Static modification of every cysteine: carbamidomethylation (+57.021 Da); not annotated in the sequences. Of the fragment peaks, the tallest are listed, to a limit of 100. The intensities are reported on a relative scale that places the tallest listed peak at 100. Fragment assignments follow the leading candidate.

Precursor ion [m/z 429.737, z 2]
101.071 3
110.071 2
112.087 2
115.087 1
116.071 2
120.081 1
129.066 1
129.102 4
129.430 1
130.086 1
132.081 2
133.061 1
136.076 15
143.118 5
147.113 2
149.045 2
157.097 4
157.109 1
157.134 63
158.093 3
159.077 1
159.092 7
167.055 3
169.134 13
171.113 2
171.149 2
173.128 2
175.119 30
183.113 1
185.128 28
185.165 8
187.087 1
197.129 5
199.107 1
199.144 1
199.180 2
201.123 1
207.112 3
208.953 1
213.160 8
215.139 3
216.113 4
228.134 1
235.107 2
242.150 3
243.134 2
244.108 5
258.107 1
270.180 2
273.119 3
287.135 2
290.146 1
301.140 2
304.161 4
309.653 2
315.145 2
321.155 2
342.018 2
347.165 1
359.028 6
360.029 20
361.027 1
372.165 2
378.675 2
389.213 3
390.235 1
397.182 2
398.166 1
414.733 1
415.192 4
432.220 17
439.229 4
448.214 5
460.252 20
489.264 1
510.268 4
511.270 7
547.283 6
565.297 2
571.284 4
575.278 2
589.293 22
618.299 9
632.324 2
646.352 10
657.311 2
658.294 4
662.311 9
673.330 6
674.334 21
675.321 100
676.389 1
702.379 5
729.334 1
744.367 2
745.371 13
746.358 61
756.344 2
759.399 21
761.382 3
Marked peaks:
immonium R-NH3	112.087
a2	129.102
b2	157.097
y1-H2O	157.109
y1-NH3	158.093
y1	175.119
b3	270.180
y2-NH3	273.119
y2	290.146
y3	389.213
y4	460.252
y5-H2O	571.284
y5	589.293
y6	702.379
y7	759.399
Sequence: VGIEAVDR
Chance of being right: 0.99
Also possible: n/a
Mods: none; Chemical formula: C36H63N11O13; Theoretical neutral mass: 857.4607 Da; Explained intensity: 18%; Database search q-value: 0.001; Organism: Mycobacterium tuberculosis; Observed mass: 857.459 Da; Residues the ladder does not order: none
Another precursor seems to contribute: LAGWQER, 2+, precursor 430.22. Ions: b2 185.128, b3 242.150, y2 304.161, y3 432.220, y4 618.299, y5 675.321, y6 746.358

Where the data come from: The study's record names Homo sapiens and Mycobacterium tuberculosis H37Rv. Conditions of this sample: material: exhaled breath condensate; extract: total protein, trypsin digest. The proteins were cleaved with trypsin. Spectra were acquired on Q Exactive HF-X.